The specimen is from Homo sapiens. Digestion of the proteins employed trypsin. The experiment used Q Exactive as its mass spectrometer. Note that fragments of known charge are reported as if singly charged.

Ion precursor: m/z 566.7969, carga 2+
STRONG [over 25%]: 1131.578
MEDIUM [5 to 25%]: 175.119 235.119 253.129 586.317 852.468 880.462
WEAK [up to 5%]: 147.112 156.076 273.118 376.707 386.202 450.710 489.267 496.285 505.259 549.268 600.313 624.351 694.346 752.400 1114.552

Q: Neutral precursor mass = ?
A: 1131.579 Da, the result of (m/z minus 1.00728) times 2.

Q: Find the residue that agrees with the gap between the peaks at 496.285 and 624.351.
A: It works out to 128.066, which fits glutamine (Q) (residue mass 128.059).

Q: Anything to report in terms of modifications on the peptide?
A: Modifications to report: none.

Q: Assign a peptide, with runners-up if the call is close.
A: RPLEQQQPH
Estimated confidence: confident, 99%

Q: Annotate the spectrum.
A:
156.076,y1
235.119,y2-H2O
253.129,y2
376.707,b6(2+)
489.267,b8(2+)
496.285,b4
624.351,b5
752.400,b6
852.468,a7
880.462,b7

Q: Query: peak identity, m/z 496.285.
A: The peak at m/z 496.285 comes from b4, that is, the first 4 residues (RPLE), charge 1+.

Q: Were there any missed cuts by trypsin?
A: It has none.

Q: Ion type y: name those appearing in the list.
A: y1 and y2.